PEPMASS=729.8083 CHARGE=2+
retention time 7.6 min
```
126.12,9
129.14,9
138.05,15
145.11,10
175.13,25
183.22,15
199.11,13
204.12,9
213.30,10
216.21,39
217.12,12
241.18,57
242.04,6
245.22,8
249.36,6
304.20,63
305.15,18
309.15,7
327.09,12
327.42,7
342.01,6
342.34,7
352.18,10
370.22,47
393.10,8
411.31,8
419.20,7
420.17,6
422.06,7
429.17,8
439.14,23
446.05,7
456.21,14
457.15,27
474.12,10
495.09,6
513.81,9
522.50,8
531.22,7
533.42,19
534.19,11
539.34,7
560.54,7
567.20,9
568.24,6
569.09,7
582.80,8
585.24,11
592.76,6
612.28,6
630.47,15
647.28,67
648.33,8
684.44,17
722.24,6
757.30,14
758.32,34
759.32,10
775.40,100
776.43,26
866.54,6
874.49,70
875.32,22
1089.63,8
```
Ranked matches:
1. (-17.03)-QEESQVQNNDER - 99%
Modified residues: cyclisation to pyroglutamate on the N-terminus
Chemical formula: C56H87N19O27
Intensity explained: 64%
Bond coverage: 10 of 11
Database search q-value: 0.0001
Protein match: Heterogeneous nuclear ribonucleoprotein M isoform X1 (LOC411969, A0A7M7GYP7)
Residues: 4-15
Organism: Apis mellifera
Stretches of unproven order: Q1-E2
Peak identities:
ion	m/z
y1	175.13
y2	304.20
y3	419.20
y4	533.42
y5	647.28
y6	775.40
y7	874.49
y9	1089.63
b2	241.18
b3	370.22
b4	457.15
b5	585.24
b6	684.44
y6-H2O	757.30
y6-NH3	758.32
b3-H2O	352.18
b4-H2O	439.14
b5-H2O	567.20
a3	342.34
a4	429.17
y5 M+1	648.33
y6-NH3 M+1	759.32
y6 M+1	776.43
y7 M+1	875.32

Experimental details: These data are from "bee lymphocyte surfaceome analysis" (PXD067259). The sample analysed here came from Apis mellifera. Recorded for this sample: material: hemocytes; extract: cell-surface tryptic shaving peptides. Proteolysis was carried out with trypsin. Recorded with HCD fragmentation (instrument: Orbitrap Exploris 240). Expect fragment mass errors of up to 0.5 m/z.